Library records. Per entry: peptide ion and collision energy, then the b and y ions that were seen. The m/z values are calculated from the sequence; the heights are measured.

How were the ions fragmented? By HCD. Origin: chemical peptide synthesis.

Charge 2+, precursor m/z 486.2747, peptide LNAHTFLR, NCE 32
175.119|77 [y1]
228.134|48 [b2]
288.203|10 [y2]
299.171|7 [b3]
337.193|59 [y5++]
372.711|24 [y6++]
429.733|52 [y7++]
435.271|22 [y3]
436.230|4 [b4]
536.319|100 [y4]
673.378|67 [y5]
684.346|4 [b6]
744.415|78 [y6]
797.430|4 [b7]
858.458|35 [y7]

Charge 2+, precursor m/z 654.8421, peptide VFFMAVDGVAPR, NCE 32
175.119|6 [y1]
247.144|92 [b2]
272.172|19 [y2]
343.209|22 [y3]
394.213|39 [b3]
442.277|4 [y4]
499.299|83 [y5]
525.253|2 [b4]
596.290|6 [b5]
614.326|61 [y6]
695.359|2 [b6]
713.394|63 [y7]
784.431|100 [y8]
867.407|1 [b8]
915.472|67 [y9]
1062.540|70 [y10]
1209.609|5 [y11]

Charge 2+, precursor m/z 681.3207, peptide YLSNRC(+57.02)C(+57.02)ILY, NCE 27
182.081|25 [y1]
277.155|27 [b2]
295.165|45 [y2]
364.187|5 [b3]
397.684|1 [b6++]
477.700|46 [b7++]
534.242|37 [b8++]
543.247|1 [y8++]
568.280|6 [y4]
590.784|12 [b9++]
634.331|7 [b5]
794.361|6 [b6]
884.412|3 [y6]
954.392|41 [b7]
998.455|7 [y7]
1067.476|100 [b8]
1085.487|67 [y8]
1180.560|22 [b9]
1198.571|6 [y9]

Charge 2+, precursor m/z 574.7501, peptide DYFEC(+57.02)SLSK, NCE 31
147.113|8 [y1]
234.145|22 [y2]
279.098|33 [b2]
347.229|9 [y3]
426.166|6 [b3]
434.261|14 [y4]
435.705|5 [y7++]
555.209|2 [b4]
594.292|50 [y5]
723.334|44 [y6]
870.403|100 [y7]

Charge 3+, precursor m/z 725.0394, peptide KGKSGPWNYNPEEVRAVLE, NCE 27
148.060|28 [y1]
186.124|2 [b2]
261.145|24 [y2]
314.219|4 [b3]
371.206|2 [b7++]
428.227|4 [b8++]
509.759|17 [b9++]
521.282|63 [y9++]
566.780|55 [b10++]
578.304|4 [y10++]
587.351|5 [y5]
615.307|5 [b11++]
679.828|5 [b12++]
686.420|11 [y6]
716.857|7 [y12++]
741.404|9 [b7]
744.349|3 [b13++]
815.462|21 [y7]
855.447|11 [b8]
871.934|4 [b15++]
907.453|6 [b16++]
944.505|10 [y8]
956.987|21 [b17++]
1013.529|15 [b18++]
1018.510|8 [b9]
1023.008|2 [y18++]
1041.557|100 [y9]
1132.553|18 [b10]
1155.600|11 [y10]
1318.664|2 [y11]

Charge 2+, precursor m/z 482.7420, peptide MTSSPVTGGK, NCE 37
147.113|8 [y1]
204.134|12 [y2]
233.095|23 [b2]
261.156|38 [y3]
279.666|15 [y6++]
362.203|96 [y4]
461.272|11 [y5]
558.325|100 [y6]
645.357|29 [y7]
732.389|61 [y8]
833.436|31 [y9]

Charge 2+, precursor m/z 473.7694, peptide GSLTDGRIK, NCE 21
145.061|6 [b2]
147.113|16 [y1]
258.145|10 [b3]
260.197|4 [y2]
345.201|35 [y6++]
359.193|22 [b4]
401.743|79 [y7++]
445.259|24 [y8++]
473.319|40 [y4]
588.346|57 [y5]
687.342|7 [b7]
689.394|100 [y6]
800.426|12 [b8]
802.478|10 [y7]

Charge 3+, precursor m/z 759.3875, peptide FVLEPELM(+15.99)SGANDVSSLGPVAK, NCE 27
147.113|10 [y1]
218.150|14 [y2]
247.144|44 [b2]
360.228|21 [b3]
414.271|18 [y4]
471.293|47 [y5]
489.271|41 [b4]
584.377|15 [y6]
671.409|26 [y7]
715.366|5 [b6]
758.441|100 [y8]
781.398|3 [y16++]
828.450|16 [b7]
857.509|19 [y9]
894.446|26 [y18++]
972.536|12 [y10]
975.486|11 [b8]
1086.579|15 [y11]
1119.539|4 [b10]
1214.638|4 [y13]
1301.670|5 [y14]

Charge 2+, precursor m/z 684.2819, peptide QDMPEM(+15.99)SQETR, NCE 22
175.119|3 [y1]
244.093|18 [b2]
276.167|6 [y2]
375.133|26 [b3]
405.209|6 [y3]
497.219|100 [y8++]
533.268|3 [y4]
562.739|23 [y9++]
620.300|13 [y5]
767.335|8 [y6]
896.378|3 [y7]
993.431|60 [y8]
1124.471|10 [y9]
1239.498|2 [y10]

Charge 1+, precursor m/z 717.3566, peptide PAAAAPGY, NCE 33
169.097|26 [b2]
182.081|2 [y1]
239.103|4 [y2]
240.134|56 [b3]
311.171|100 [b4]
336.155|68 [y3]
382.208|51 [b5]
407.193|16 [y4]
479.261|4 [b6]

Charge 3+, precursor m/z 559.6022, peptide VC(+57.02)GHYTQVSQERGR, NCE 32
194.624|3 [y3++]
260.106|9 [b2]
317.128|2 [b3]
366.691|2 [y6++]
388.242|2 [y3]
480.254|3 [y8++]
530.778|20 [y9++]
612.310|47 [y10++]
617.250|2 [b5]
680.839|19 [y11++]
709.350|100 [y12++]
789.366|32 [y13++]
846.356|2 [b7]

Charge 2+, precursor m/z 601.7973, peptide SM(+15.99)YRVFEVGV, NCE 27
118.086|13 [y1]
175.108|54 [y2]
235.075|5 [b2]
274.176|15 [y3]
400.692|5 [b6++]
403.219|1 [y4]
465.213|34 [b7++]
514.747|6 [b8++]
543.258|6 [b9++]
554.239|3 [b4]
653.308|8 [b5]
800.376|17 [b6]
805.457|2 [y7]
929.419|100 [b7]
968.520|9 [y8]
1028.487|57 [b8]
1085.508|23 [b9]

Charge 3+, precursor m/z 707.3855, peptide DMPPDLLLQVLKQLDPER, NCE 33
175.119|15 [y1]
247.075|8 [b2]
401.214|100 [y3]
443.243|6 [y7++]
499.785|3 [y8++]
516.241|7 [y4]
629.325|14 [y5]
669.891|6 [y11++]
726.433|3 [y12++]
757.384|31 [y6]
782.975|11 [y13++]
840.488|10 [y14++]
885.479|20 [y7]
889.015|36 [y15++]
937.541|45 [y16++]
998.563|14 [y8]
1097.631|9 [y9]
1225.690|8 [y10]
1338.774|6 [y11]

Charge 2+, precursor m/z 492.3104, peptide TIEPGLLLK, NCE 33
147.113|10 [y1]
215.139|17 [b2]
260.197|10 [y2]
320.723|11 [y6++]
373.281|13 [y3]
486.365|3 [y4]
498.256|2 [b5]
543.386|9 [y5]
611.340|5 [b6]
640.439|100 [y6]
724.424|4 [b7]
769.482|25 [y7]